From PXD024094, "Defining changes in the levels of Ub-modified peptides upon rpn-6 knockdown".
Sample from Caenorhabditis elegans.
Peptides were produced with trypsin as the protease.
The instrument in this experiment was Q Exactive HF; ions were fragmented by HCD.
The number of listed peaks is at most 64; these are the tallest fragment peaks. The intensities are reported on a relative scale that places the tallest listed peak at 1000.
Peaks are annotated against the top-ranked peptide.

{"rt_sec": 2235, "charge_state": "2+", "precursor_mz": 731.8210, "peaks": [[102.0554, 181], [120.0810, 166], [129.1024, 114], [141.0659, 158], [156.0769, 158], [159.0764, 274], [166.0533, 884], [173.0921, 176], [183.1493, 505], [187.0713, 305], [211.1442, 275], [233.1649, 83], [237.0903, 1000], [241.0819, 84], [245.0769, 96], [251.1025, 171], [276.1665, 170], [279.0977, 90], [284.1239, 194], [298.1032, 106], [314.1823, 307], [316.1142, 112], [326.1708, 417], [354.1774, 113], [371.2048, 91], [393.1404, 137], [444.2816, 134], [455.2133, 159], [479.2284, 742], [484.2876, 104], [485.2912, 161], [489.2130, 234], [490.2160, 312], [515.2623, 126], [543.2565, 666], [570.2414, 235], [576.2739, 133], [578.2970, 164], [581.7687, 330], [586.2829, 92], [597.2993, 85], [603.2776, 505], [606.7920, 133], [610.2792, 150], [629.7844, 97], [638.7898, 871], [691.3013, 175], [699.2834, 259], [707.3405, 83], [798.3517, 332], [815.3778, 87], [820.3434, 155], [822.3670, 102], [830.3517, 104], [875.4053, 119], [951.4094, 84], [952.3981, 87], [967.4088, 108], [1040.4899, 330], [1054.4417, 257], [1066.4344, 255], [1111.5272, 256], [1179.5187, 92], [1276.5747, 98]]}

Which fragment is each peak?
166.05  y1
237.09  y2
479.23  y3
578.30  y4
707.34  y5
822.37  y6
951.41  y7
1066.43  y8
1179.52  y9
1276.57  y10
638.79  y10^2
187.07  b2
284.12  b3
173.09  y2-CH4SO
606.79  y10-CH4SO^2
629.78  y10-H2O^2
159.08  a2
326.17  int(PLD)
455.21  int(EPLD)
570.24  int(PLDED)
586.28  int(DEVK(gg))
699.28  int(PLDEDE)
102.06  imm E

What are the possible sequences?
* GEPLDEDEVK(gg)AM(ox) [99%]

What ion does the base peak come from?
You are looking at y2 at m/z 237.0903, which corresponds to the last 2 residues (AM), charge 1+.

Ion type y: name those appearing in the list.
y1, y2, y3, y4, y5, y6, y7, y8, y9 and y10.

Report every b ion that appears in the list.
b2 and b3.

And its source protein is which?
Myosin regulatory light chain 1 (mlc-1, P19625), residues 127 to 138; it is shared, with other genes numbering 1.